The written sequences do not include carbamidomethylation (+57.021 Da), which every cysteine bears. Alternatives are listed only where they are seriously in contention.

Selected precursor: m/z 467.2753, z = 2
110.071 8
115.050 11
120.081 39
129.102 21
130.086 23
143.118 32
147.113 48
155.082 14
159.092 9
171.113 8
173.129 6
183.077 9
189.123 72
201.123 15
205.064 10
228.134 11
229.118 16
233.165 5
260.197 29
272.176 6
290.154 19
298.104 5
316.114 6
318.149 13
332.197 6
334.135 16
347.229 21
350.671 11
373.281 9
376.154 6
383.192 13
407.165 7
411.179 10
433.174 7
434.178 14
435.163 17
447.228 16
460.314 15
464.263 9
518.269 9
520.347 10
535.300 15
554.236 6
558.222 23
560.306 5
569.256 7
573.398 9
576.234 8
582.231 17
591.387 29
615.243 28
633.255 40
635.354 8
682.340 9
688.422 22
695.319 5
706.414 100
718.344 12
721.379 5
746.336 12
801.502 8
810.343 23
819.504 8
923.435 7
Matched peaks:
147.113,y1 +K
260.197,y2 +L
373.281,y3 +L
520.347,y4 +F
591.387,y5 +A
706.414,y6 +D
819.504,y7 +L
115.050,b2 +GG
228.134,b3 +L
129.102,y1-H2O
130.086,y1-NH3
332.197,internal AFL
120.081,F immonium
Peptide: GGLDAFLLK (very high, 99%)
Modifications: none
Molecular formula: C44H72N10O12
Calculated mass: 932.5331 Da
Precursor error: +3.1 ppm
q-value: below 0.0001
Source protein: Large ribosomal subunit protein bL28 (rpmB, B5ZRX6)
Protein positions: 63-71
Species: Rhizobium leguminosarum
Measured neutral mass: 932.536 Da
Likely interfering peptide: EADIM[+15.9949]GIIG [z=2] - y2 189.123, b3 316.114, b5 576.234, b6 633.255, b7 746.336

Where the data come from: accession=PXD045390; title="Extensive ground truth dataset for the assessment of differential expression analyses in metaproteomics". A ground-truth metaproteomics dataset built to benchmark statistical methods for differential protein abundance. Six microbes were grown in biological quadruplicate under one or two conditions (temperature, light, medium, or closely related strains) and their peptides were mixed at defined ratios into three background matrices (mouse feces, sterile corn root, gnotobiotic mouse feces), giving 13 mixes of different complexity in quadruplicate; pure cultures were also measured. Proteins were proteolysed with trypsin. Instrument = Orbitrap Exploris 480; fragmentation = HCD.